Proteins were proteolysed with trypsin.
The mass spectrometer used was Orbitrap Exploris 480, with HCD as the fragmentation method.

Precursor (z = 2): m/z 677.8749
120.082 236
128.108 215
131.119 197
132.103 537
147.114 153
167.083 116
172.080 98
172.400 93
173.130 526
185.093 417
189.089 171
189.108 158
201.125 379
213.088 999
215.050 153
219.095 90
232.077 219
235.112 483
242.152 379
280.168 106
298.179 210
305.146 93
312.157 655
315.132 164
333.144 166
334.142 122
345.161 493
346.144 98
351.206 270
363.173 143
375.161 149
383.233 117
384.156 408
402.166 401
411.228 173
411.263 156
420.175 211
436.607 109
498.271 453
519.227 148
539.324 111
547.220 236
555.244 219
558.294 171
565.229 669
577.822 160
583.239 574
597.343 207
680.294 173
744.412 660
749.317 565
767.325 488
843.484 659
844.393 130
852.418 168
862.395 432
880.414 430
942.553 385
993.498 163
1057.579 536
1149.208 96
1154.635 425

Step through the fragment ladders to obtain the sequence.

Precursor neutral mass is 1353.735 Da (m/z 677.8749, charge state 2+).

Take water plus a proton (19.018) as the start and read the y series from the C-terminus:
y1 147.114: +128.096 = K
y3 351.206: +204.092 = possibly F + G (order not shown)
y4 498.271: +147.065 = F
y5 597.343: +99.072 = V
y6 744.412: +147.069 = F
y7 843.484: +99.072 = V
y8 942.553: +99.069 = V
y9 1057.579: +115.026 = D
y10 1154.635: +97.056 = P
From: last y ion; to: whole peptide (MH+); difference: 200.11 = possibly L/I + S, or T + V (order not shown)

Series: b; read from: N-terminus; start: a proton (1.007):
b2 201.125: +200.118 = possibly L/I + S, or T + V (order not shown)
b3 298.179: +97.054 = P

Partial sequence: [200.118]PDVVFVF[204.092]K.

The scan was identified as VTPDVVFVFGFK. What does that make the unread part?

200.118: VT, 200.116 by calculation
204.092: GF, 204.090 by calculation
The peptide's calculated mass is 1353.733 Da.

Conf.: 0.99
Peak labels: y6 (744.412) | y7 (843.484) | internal-PDV (312.157) | y9 (1057.579) | a2 (173.130) | y4 (498.271) | y10 (1154.635) | y8 (942.553) | b2 (201.125) | y3 (351.206) | F immonium (120.082) | b3 (298.179) | y5 (597.343) | internal-PDVV (411.228) | internal-PDVVF (558.294) | y10 2+ (577.822) | y1 (147.114) | b3-H2O (280.168)